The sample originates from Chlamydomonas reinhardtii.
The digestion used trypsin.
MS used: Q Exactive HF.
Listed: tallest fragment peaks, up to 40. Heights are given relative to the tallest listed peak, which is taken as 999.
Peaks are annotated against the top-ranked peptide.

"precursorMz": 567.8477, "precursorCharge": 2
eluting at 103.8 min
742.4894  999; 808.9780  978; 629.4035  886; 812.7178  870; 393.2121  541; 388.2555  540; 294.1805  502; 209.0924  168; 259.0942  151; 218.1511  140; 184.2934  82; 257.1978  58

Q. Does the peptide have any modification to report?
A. Yes, the peptide bears cyclisation to pyroglutamate on the N-terminus.

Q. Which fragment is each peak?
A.
* 218.1511 = y2
* 388.2555 = y4
* 629.4035 = y6
* 742.4894 = y7
* 209.0924 = b2
* 393.2121 = b4
* 294.1805 = a3

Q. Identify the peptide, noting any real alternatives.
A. (pyro)-QPLALLQGLAK
Assignment confidence: 0.99
Lower-ranked matches: -